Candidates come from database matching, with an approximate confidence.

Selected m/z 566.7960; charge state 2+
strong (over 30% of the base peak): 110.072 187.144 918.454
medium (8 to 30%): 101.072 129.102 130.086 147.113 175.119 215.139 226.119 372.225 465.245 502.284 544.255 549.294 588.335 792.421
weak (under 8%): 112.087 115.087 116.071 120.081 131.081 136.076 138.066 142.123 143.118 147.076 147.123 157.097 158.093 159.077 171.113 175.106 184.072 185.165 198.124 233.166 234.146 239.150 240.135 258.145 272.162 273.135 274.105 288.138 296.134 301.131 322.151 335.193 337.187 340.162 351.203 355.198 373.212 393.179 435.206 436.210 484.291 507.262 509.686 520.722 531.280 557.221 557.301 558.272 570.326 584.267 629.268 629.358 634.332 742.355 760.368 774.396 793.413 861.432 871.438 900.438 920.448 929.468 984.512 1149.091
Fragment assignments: 147.113 is y1 +K, 335.193 is y3 +ST, 588.335 is y6 +PGV, 774.396 is y8 +GE, 861.432 is y9 +S, 918.454 is y10 +G, 215.139 is b2 +TI, 272.162 is b3 +G, 129.102 is y1-H2O, 130.086 is y1-NH3, 570.326 is y6-H2O, 900.438 is y10-H2O, 507.262 is y11-H2O²⁺, 187.144 is a2, 143.118 is int. IG-CO, 157.097 is int. GV, 171.113 is int. IG, 240.135 is int. IGS-H2O, 258.145 is int. IGS, 274.105 is int. SGE
Candidate: TIGSGEPGVSTK (prob. 99%)
Modified residues: none
Calculated monoisotopic mass: 1131.5772 Da
Explained intensity: 47%
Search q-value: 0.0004
From protein: RNA-binding protein 26 (Rbm26, Q6NZN0)
Order not shown by the fragments: T1-I2, G5-E6, P7-V9, S10-T11
Probably co-isolated: TTHYGSLPQK (2+), giving 340.162 is b3, 372.225 is y3, 629.358 is y6, 760.368 is b7, 792.421 is y7

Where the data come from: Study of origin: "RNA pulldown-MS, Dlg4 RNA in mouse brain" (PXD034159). In terms of species, the sample is from Mus musculus. Conditions of this sample: material: brain lysate; extract: RNA pulldown eluate (biotin elution). Digestion of the proteins employed trypsin. Run on Q Exactive HF.